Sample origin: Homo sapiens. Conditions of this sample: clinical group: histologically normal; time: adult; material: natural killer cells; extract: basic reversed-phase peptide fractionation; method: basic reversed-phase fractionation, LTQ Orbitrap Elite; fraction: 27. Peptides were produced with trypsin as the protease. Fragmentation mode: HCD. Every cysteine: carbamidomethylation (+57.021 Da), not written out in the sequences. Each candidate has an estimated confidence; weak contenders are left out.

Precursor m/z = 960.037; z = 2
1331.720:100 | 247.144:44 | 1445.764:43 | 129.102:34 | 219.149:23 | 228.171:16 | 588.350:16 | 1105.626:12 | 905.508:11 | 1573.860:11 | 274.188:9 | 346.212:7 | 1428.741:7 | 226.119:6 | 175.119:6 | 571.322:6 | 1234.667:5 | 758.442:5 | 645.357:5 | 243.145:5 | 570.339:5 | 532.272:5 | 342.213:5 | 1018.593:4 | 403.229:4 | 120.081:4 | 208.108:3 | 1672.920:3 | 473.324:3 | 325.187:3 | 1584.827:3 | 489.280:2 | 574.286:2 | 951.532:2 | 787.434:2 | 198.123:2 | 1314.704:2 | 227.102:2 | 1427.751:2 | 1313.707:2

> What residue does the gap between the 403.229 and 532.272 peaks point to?
Gap of 129.043 observed, consistent with residue mass 129.043 for glutamate (E).

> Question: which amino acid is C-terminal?
R, that is, arginine.

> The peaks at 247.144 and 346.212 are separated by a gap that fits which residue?
Measured gap 99.068 versus residue mass 99.068: a match to valine (V).

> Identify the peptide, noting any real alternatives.
VFVKNPESLFLLEEVR [confident, 99%]

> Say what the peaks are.
immonium F at 120.081, y1 at 175.119, a2 at 219.149, internal PE at 227.102, internal VK at 228.171, internal KN at 243.145, b2 at 247.144, y2 at 274.188, internal VKN at 342.213, b3 at 346.212, y3 at 403.229, internal FVKN at 489.280, y4 at 532.272, b5-18 at 570.339, b5-17 at 571.322, internal PESLF at 574.286, b5 at 588.350, y5 at 645.357, y6 at 758.442, y13^2 at 787.434, y7 at 905.508, y8 at 1018.593, y9 at 1105.626, y10 at 1234.667, y11-18 at 1313.707, y11-17 at 1314.704, y11 at 1331.720, y12-18 at 1427.751, y12-17 at 1428.741, y12 at 1445.764, y13 at 1573.860, y14 at 1672.920